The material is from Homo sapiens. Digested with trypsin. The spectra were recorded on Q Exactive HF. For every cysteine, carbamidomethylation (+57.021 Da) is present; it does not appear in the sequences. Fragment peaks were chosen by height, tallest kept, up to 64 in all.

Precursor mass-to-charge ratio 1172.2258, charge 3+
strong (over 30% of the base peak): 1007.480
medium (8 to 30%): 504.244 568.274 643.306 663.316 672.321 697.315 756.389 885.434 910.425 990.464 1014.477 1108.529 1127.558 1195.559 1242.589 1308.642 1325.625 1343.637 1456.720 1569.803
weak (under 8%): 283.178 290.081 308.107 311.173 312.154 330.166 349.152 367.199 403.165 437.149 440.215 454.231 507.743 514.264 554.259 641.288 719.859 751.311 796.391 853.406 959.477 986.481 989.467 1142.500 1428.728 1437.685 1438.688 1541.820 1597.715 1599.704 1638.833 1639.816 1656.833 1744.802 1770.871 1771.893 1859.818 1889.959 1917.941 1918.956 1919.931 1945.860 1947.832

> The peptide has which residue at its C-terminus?
Lysine, i.e. K.

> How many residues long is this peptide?
Residue count: 31.

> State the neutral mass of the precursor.
The calculation (m/z − 1.00728) × 3 returns 3513.656 Da.

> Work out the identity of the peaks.
CE internal: 290.08
FC internal: 308.11
PGGV internal: 311.17
LDT-18 internal: 312.15
LDT internal: 330.17
SNF internal: 349.15
y3: 367.20
CEL internal: 403.17
FCE internal: 437.15
PGGVE internal: 440.22
y4: 454.23
y10^2: 504.24
b8^2: 507.74
b4: 514.26
PGGVEN internal: 554.26
y5: 568.27
b5: 643.31
b11-18^2: 663.32
b11^2: 672.32
y6: 697.32
b12-18^2: 719.86
b6: 756.39
y7: 796.39
y8: 853.41
b7: 885.43
y9: 910.43
b16^2: 959.48
a8: 986.48
y10-18: 989.47
y10: 1007.48
b8: 1014.48
y11: 1108.53
b9: 1127.56
y12: 1195.56
b10: 1242.59
y13: 1308.64
b11-18: 1325.63
b11: 1343.64
a12: 1428.73
y14: 1437.69
y14+i: 1438.69
b12: 1456.72
b13: 1569.80
y15: 1597.72
b14-18: 1638.83
b14-17: 1639.82
b14: 1656.83
y16: 1744.80
b15: 1770.87
a16: 1889.96
b16: 1917.94
b16+i: 1918.96
y18: 1945.86

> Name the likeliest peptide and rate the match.
1) VREEEIEELDTLLSNFCELSTPGGVENSYGK (very high)

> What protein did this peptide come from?
Activating signal cointegrator 1 complex subunit 3 (ASCC3, Q8N3C0), residues 1026 to 1056.

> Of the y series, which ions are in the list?
y3, y4, y5, y6, y7, y8, y9, y10, y11, y12, y13, y14, y15, y16 and y18.